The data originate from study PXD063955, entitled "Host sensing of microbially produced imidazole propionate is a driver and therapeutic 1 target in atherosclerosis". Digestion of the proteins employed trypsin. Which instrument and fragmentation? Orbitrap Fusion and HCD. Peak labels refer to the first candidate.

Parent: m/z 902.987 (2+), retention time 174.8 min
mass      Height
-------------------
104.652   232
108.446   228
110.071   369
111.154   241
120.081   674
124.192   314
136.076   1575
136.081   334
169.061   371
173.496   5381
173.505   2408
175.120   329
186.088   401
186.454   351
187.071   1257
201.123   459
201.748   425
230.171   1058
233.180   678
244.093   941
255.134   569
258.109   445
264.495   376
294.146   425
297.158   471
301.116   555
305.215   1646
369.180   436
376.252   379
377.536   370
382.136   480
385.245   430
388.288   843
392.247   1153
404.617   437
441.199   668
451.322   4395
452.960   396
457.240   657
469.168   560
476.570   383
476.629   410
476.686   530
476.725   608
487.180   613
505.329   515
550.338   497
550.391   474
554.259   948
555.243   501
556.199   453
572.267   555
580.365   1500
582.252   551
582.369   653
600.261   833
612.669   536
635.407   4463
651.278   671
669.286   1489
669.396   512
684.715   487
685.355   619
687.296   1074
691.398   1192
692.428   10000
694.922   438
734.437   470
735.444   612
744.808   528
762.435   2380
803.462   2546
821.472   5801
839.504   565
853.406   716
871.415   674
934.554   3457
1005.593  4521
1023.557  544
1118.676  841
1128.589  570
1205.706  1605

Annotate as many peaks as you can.
451.32 y1 +K[+304.2071]
635.41 y3 +PS
692.43 y4 +G
821.47 y5 +E
934.55 y6 +I
1005.59 y7 +A
1118.68 y8 +L
1205.71 y9 +S
187.07 b2 +DA
244.09 b3 +G
487.18 b6 +EGG
600.26 b7 +L
687.30 b8 +S
871.42 b10 +LA
803.46 y5-H2O
169.06 b2-H2O
469.17 b6-H2O
582.25 b7-H2O
669.29 b8-H2O
853.41 b10-H2O
572.27 a7
201.12 int(LS)
258.11 int(AGE)
301.12 int(GEGG)
385.25 int(LSLA)
305.22 tag ion

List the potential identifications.
DAGEGGLSLAIEGPSK[+304.2071] - 99%

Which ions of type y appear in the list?
y1, y3, y4, y5, y6, y7, y8 and y9.

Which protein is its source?
Filamin-A (Flna, Q8BTM8), residues 1892 to 1907.

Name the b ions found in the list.
b2, b3, b6, b7, b8 and b10.

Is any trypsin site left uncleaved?
It has none.